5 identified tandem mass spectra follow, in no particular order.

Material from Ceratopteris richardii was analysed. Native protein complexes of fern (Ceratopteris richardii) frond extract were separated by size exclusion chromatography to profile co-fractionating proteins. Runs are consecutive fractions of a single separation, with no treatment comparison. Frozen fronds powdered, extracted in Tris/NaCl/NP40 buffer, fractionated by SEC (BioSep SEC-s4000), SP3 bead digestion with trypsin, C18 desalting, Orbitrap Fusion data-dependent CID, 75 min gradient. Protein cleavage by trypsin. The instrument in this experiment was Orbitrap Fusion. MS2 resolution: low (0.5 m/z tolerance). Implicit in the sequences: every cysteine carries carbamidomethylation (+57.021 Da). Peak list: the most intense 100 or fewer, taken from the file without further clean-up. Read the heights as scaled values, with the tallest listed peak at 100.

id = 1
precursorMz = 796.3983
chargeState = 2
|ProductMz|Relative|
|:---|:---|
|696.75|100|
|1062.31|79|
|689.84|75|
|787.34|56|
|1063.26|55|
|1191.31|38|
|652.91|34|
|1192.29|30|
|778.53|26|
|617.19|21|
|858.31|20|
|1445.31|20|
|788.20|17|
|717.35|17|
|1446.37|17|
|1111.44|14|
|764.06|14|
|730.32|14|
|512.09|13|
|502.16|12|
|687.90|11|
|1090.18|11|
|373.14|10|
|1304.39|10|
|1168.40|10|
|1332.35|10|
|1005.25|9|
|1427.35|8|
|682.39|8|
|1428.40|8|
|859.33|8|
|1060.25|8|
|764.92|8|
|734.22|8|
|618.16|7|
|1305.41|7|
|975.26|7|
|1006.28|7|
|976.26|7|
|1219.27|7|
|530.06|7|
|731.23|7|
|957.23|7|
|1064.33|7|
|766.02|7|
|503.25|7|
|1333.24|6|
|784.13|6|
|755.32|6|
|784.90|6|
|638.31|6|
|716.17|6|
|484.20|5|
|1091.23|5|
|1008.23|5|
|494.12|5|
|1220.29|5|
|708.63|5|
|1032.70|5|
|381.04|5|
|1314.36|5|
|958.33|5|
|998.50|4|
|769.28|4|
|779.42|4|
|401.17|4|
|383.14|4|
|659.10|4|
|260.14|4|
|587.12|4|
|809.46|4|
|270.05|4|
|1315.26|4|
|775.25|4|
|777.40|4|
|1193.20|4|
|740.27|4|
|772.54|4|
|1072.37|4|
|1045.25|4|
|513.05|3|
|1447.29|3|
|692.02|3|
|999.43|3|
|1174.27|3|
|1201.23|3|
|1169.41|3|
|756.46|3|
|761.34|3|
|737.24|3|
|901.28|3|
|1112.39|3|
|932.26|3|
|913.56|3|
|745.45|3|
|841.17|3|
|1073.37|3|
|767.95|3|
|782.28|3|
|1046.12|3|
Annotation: y2 = 260.14, b3-H2O = 270.05, y3 = 373.14, b4-H2O = 383.14, b4 = 401.17, y4-H2O = 484.20, y4 = 502.16, b5-H2O = 512.09, b5-H2O M+1 = 513.05, b5 = 530.06, b6 = 587.12, y5 = 617.19, y5 M+1 = 618.16, y11++ = 652.91, b7-H2O = 716.17, y12++ = 717.35, y6 = 730.32, y6 M+1 = 731.23, b7 = 734.22, parent-H2O++ = 787.34, y7 = 858.31, y7 M+1 = 859.33, b9-H2O = 957.23, b9 = 975.26, y8 = 1005.25, y8 M+1 = 1006.28, y9 = 1062.31, y9 M+1 = 1063.26, b10-H2O = 1072.37, b10 = 1090.18, b10 M+1 = 1091.23, y10 = 1191.31, y10 M+1 = 1192.29, b11-H2O = 1201.23, b11 = 1219.27, b11 M+1 = 1220.29, y11 = 1304.39, y11 M+1 = 1305.41, b12-H2O = 1314.36, b12 = 1332.35, b12 M+1 = 1333.24, b13-H2O = 1427.35, b13 = 1445.31, b13 M+1 = 1446.37
Top candidate: GTELEGM[Oxidation]QLDELLK (99%)

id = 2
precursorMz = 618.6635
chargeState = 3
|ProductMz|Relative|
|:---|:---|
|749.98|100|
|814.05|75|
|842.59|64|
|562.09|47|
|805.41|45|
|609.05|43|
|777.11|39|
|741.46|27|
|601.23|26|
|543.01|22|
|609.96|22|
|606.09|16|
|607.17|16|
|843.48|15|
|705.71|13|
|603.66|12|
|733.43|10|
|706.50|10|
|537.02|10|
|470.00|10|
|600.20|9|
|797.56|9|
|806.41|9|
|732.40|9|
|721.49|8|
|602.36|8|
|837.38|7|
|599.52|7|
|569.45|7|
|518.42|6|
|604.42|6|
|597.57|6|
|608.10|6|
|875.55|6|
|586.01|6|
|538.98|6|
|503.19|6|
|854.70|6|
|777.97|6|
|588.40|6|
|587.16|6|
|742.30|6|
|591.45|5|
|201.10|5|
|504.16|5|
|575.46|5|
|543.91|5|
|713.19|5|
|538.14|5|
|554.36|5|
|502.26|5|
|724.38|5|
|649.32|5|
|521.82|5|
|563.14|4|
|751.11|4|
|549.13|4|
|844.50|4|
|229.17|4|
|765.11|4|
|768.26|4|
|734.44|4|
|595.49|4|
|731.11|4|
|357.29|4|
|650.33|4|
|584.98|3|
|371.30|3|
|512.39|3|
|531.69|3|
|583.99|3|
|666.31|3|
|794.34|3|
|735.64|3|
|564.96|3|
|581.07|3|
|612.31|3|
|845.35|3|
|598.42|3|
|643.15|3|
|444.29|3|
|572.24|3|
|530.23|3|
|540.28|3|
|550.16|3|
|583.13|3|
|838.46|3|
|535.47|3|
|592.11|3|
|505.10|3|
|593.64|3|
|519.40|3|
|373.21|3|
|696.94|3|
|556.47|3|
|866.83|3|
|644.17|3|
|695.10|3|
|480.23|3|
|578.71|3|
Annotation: b4 = 373.21, b5 = 444.29, b10++ = 470.00, y4 = 530.23, y9++ = 537.02, y15+++ = 562.09, y12++ = 705.71, y13-H2O++ = 732.40, y13++ = 741.46, y14++ = 777.11, y15++ = 842.59
Top candidate: AVMAAIKPGVSWIDMHK (98%)

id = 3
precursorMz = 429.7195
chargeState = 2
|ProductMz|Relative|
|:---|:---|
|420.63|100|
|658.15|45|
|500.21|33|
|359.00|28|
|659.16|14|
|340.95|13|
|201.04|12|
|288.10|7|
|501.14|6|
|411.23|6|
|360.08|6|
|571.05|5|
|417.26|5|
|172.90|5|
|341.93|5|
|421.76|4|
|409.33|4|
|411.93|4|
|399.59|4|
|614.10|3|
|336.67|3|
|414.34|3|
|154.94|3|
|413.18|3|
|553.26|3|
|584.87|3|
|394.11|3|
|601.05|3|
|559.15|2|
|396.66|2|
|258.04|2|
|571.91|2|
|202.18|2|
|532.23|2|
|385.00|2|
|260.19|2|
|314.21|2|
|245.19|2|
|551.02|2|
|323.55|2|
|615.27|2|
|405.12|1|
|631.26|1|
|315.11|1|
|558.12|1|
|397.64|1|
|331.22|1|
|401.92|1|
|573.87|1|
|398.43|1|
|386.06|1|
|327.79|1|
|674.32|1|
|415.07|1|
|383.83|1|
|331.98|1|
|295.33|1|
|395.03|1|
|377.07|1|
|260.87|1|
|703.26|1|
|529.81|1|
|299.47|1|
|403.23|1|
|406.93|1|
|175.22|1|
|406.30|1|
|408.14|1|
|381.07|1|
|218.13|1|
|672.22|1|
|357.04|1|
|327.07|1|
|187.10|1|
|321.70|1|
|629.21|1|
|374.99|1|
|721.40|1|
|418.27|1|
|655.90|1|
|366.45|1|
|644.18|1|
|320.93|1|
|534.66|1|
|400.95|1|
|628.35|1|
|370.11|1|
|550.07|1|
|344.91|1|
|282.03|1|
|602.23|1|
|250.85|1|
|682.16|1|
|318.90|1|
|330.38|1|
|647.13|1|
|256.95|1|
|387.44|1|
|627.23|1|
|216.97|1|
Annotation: a2 = 172.90, b2 = 201.04, b3 = 258.04, y2 = 288.10, b4-H2O = 340.95, b4 = 359.00, b4 M+1 = 360.08, y7++ = 394.11, parent-H2O++ = 420.63, y4 = 500.21, y4 M+1 = 501.14, b6 = 571.05, b6 M+1 = 571.91, y6 = 658.15, y6 M+1 = 659.16
Top candidate: AEGTPDLR (99%)

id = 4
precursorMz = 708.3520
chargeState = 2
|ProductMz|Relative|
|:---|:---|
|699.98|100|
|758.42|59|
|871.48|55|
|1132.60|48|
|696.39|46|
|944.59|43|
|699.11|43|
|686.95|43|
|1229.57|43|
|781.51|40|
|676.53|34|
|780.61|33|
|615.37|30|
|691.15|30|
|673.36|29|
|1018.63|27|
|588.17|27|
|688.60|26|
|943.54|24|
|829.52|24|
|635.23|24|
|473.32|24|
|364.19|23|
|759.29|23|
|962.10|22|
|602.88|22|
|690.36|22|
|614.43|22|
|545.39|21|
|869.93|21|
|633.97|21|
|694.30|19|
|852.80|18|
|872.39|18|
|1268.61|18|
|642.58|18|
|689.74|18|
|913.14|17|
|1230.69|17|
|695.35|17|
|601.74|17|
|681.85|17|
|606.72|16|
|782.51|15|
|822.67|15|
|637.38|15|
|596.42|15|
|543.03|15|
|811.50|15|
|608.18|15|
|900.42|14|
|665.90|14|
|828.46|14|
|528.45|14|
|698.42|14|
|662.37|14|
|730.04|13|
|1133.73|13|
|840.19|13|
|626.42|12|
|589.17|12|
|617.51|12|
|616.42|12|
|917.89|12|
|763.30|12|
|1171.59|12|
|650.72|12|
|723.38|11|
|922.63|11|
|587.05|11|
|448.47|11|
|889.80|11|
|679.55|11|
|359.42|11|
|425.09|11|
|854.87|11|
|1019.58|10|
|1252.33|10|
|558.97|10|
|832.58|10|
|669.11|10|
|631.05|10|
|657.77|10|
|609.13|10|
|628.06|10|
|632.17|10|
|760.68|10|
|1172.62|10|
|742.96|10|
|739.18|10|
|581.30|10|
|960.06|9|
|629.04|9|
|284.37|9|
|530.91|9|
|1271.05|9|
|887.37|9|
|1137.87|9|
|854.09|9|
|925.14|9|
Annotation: b2 = 284.37, y3 = 473.32, b4 = 545.39, y4 = 588.17, y4 M+1 = 589.17, y10++ = 615.37, parent-H2O++ = 699.11, y6 = 758.42, y6 M+1 = 759.29, b7-NH3 = 811.50, b7 = 828.46, y7 = 871.48, y7 M+1 = 872.39, b8 = 943.54, y8 = 1018.63, y8 M+1 = 1019.58, y9 = 1132.60, y9 M+1 = 1133.73, y10 = 1229.57, y10 M+1 = 1230.69
Top candidate: WPNFLAVDYYK (99%)

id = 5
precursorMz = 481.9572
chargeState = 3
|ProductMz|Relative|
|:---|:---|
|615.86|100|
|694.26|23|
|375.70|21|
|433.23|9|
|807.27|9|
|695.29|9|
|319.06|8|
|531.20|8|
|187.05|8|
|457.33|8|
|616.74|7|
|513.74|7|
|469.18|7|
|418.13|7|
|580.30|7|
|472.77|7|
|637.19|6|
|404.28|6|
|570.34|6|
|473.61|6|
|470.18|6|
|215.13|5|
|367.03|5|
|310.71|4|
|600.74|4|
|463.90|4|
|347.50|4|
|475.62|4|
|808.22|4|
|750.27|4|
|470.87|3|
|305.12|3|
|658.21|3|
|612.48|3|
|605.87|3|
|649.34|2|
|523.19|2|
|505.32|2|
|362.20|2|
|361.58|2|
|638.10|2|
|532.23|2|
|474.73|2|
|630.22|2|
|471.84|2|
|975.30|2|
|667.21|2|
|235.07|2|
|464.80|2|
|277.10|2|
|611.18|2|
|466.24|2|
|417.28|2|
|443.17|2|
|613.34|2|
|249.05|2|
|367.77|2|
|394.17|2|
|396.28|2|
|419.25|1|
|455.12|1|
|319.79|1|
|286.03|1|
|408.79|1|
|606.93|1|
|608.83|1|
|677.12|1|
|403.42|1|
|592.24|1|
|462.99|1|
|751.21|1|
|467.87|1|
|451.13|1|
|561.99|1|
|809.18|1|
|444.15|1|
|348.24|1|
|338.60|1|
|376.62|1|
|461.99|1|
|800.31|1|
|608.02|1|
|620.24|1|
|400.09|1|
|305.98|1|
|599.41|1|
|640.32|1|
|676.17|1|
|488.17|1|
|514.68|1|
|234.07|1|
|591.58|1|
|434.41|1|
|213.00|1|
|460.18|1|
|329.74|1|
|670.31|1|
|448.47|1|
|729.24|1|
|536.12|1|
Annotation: y3 = 305.12, b6++ = 319.06, b7++ = 375.70, y4 = 418.13, y4 M+1 = 419.25, b12+++ or y12-H2O+++ = 433.23, b8++ = 457.33, b4 = 469.18, b9++ = 513.74, y5 = 531.20, y5 M+1 = 532.23, b10++ = 570.34, b11++ = 605.87, b6 = 637.19, b6 M+1 = 638.10, y12++ = 658.21, y6 = 694.26, y6 M+1 = 695.29, b7 = 750.27, b7 M+1 = 751.21, y7 = 807.27, y7 M+1 = 808.22
Top candidate: KKPDPAIYLLASK (99%)